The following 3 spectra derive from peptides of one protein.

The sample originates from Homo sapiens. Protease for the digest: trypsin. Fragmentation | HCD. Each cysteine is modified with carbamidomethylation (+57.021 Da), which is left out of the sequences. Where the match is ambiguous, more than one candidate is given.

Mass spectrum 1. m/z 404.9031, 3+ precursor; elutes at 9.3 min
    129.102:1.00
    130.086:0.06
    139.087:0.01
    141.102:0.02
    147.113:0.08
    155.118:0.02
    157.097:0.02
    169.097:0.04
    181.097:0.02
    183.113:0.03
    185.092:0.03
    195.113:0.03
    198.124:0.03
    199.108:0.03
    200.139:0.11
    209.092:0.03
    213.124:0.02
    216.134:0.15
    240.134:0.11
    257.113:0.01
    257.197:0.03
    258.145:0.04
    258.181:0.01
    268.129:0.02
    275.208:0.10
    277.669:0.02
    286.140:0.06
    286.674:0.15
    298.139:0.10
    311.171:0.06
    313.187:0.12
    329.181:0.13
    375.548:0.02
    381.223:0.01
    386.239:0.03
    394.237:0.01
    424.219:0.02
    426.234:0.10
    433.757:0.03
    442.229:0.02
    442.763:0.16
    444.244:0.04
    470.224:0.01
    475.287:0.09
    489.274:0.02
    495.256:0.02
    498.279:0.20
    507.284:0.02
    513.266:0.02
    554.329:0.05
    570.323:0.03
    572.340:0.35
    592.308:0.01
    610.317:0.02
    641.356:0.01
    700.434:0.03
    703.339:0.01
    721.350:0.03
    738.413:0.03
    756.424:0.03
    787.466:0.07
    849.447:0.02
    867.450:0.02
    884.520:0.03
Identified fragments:
mz,ion
129.102,y1-H2O
572.340,y5
498.279,y9-H2O++
442.763,y8++
216.134,int. SK
286.674,y5++
329.181,b3
313.187,int. PSK
240.134,int. KE-H2O
200.139,b2
298.139,int. PAE
426.234,b4
275.208,y2
475.287,y4
147.113,y1
787.466,y7
130.086,y1-NH3
311.171,b3-H2O
554.329,y5-H2O
258.145,int. KE
169.097,int. PA
884.520,y8
257.197,y2-H2O
185.092,int. PS
386.239,y3-H2O
183.113,b2-NH3
738.413,b7
433.757,y8-H2O++
700.434,y6
198.124,int. SK-H2O
610.317,int. PSKPAE
507.284,y9++
442.229,int. KEPS
157.097,int. PS-CO
513.266,b5
141.102,int. PA-CO
495.256,b5-H2O
277.669,y5-H2O++
641.356,b6
394.237,y7++
258.181,y2-NH3
381.223,y10+++
Likeliest peptide: AKEPSKPAEKK
Match confidence: 0.99

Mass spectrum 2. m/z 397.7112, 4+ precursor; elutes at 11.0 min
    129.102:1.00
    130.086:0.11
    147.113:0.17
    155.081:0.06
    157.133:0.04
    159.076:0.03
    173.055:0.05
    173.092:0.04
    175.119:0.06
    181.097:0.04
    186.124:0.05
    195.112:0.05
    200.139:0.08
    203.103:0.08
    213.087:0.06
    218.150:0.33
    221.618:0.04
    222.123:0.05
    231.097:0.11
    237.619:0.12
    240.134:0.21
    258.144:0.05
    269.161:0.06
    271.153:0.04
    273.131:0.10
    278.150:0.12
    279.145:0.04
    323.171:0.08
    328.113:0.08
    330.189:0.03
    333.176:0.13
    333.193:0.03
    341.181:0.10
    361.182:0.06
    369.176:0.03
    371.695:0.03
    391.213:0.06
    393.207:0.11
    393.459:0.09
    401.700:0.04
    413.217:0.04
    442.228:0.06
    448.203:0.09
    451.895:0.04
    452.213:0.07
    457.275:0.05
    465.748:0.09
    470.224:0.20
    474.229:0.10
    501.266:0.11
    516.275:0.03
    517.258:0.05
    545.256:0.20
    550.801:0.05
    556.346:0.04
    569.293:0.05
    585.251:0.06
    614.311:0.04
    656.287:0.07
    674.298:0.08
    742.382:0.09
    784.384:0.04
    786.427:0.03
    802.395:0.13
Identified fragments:
mz,ion
129.102,y1-H2O
218.150,y2
240.134,b2-H2O
545.256,y5
470.224,b4-H2O
147.113,y1
333.176,y3
802.395,y7
501.266,y9++
231.097,int. TE
130.086,y1-NH3
393.207,prec-H2O++++
341.181,b3-H2O
273.131,y5++
448.203,y4
393.459,prec-H2O++++ isotope
465.748,y8++
200.139,y2-H2O
328.113,int. PDD
203.103,int. TE-CO
674.298,y6
656.287,y6-H2O
213.087,int. PD
258.144,b2
569.293,b5-H2O
550.801,y10++
457.275,int. AKKE
784.384,y7-H2O
401.700,y7++
Likeliest peptide: EKTEVAKKEPDDAK
Match confidence: 0.99

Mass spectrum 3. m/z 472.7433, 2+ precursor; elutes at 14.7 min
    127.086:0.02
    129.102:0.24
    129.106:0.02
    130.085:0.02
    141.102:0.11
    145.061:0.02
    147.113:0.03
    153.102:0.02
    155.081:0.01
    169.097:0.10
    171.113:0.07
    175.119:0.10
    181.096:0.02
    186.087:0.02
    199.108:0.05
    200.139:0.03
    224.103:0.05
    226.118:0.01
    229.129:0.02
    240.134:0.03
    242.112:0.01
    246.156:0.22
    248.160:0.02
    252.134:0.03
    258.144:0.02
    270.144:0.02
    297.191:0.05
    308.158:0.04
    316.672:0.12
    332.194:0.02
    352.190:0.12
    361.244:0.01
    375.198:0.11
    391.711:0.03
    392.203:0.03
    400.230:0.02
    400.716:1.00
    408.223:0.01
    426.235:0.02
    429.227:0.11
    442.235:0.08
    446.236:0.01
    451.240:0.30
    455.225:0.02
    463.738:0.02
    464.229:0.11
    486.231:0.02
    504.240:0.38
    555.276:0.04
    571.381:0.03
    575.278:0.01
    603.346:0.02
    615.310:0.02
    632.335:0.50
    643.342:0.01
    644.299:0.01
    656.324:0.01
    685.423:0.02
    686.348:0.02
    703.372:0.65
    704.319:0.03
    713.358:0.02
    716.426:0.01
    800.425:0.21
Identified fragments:
mz,ion
400.716,y7++
703.372,y6
632.335,y5
504.240,y4
246.156,y2
800.425,y7
352.190,y6++
316.672,y5++
464.229,prec-NH3++
375.198,y3
141.102,int. PA-CO
175.119,y1
169.097,int. PA
297.191,int. PAK
224.103,b2-H2O
308.158,y5-NH3++
555.276,int. PAKEE
392.203,y7-NH3++
200.139,int. AK
240.134,int. KE-H2O
391.711,y7-H2O++
145.061,b1
426.235,int. PAKE
686.348,y6-NH3
615.310,y5-NH3
486.231,y4-H2O
463.738,prec-H2O++
229.129,y2-NH3
258.144,int. KE
242.112,b2
Likeliest peptide: [+43.0058]-TPAKEEAR
Match confidence: 0.99

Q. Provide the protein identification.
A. Neurofilament heavy polypeptide (NEFH, P12036).

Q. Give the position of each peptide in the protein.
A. TPAKEEAR (768-775), EKTEVAKKEPDDAK (924-937), AKEPSKPAEKK (938-948).

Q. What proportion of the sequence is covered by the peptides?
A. 33 of the 1020 residues, or 3%.